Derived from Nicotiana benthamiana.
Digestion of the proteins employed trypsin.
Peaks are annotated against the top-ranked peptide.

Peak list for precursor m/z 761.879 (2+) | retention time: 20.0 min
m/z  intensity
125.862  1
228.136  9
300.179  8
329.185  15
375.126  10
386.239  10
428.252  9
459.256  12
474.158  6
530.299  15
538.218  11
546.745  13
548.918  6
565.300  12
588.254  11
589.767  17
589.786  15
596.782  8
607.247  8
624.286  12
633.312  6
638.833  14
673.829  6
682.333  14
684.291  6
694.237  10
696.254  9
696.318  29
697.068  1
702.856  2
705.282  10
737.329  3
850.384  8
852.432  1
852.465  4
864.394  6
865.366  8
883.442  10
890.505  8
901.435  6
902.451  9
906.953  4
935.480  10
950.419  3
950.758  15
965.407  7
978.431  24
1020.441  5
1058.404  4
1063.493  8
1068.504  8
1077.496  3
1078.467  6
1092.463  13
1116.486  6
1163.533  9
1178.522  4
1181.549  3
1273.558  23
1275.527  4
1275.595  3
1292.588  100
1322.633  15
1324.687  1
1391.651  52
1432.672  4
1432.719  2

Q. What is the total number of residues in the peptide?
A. Peptide length = 13 residues.

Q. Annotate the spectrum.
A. 329.185 [b3], 428.252 [b4], 459.256 [y4], 589.767 [b10^2+], 696.318 [b12^2+], 883.442 [b8-H2O], 901.435 [b8], 1077.496 [y9-H2O], 1078.467 [y9-NH3], 1178.522 [b10], 1292.588 [b11], 1322.633 [y11], 1391.651 [b12]

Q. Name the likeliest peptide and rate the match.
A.
1) TVQVDRSDYNNVI, 99%